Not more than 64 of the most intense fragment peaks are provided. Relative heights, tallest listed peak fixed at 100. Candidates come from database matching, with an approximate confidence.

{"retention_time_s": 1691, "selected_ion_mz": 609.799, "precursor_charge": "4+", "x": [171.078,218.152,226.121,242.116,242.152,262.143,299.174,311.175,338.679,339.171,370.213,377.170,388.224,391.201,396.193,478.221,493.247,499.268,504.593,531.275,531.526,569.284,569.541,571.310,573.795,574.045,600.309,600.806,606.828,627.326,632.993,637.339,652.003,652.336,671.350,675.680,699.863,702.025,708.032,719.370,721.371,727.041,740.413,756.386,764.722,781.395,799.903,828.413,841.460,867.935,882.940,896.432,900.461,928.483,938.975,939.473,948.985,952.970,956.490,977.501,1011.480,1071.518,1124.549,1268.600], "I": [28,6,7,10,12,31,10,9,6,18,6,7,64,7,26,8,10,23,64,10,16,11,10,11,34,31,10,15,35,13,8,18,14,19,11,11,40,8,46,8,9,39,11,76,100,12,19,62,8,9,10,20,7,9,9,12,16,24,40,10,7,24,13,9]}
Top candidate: GSP[Oxidation]GPAGP[Oxidation]KGSP[Oxidation]GEAGRP[Oxidation]GEAGLP[Oxidation]GAK [0.50]; GSPGP[Oxidation]AGP[Oxidation]KGSP[Oxidation]GEAGRP[Oxidation]GEAGLP[Oxidation]GAK [0.05]
Neutral mass: 2435.167 Da
Labelled peaks for the leading candidate:
171.078 internal-P[Oxidation]G
218.152 y2+
226.121 internal-GPA
242.116 internal-AGP[Oxidation]
242.152 internal-P[Oxidation]K
299.174 internal-GP[Oxidation]K
339.171 internal-P[Oxidation]GPA
370.213 y4-H2O+
388.224 y4+
391.201 b9++
396.193 internal-P[Oxidation]GPAG
504.593 y16+++
571.310 y12++
573.795 y25++++
574.045 y25++++ isotope
606.828 y13++
632.993 y20+++
652.003 y21+++
652.336 y21+++ isotope
671.350 y14++
675.680 y22+++
699.863 y15++
708.032 y23+++
727.041 y24+++
756.386 y16++
764.722 y25+++
781.395 b9+
799.903 y17++
828.413 y18++
928.483 y10+
948.985 y20++
977.501 y21++

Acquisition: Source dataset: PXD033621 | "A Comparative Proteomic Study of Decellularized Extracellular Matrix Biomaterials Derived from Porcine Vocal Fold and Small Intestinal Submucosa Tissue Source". The sample was prepared from Sus scrofa. Vocal fold dECM made by NaCl lysis, nuclease and isopropanol washes, then cryomilling. Lysates run as a single stacking gel band, reduced with DTT, alkylated with iodoacetic acid, trypsin digested. Nano-LC C18 3 h gradient, Orbitrap Fusion, HCD top speed. Experimental condition: material: small intestinal submucosa; treatment: decellularized (commercial). Cleaved with trypsin. The mass spectrometer used for acquisition was Orbitrap Fusion.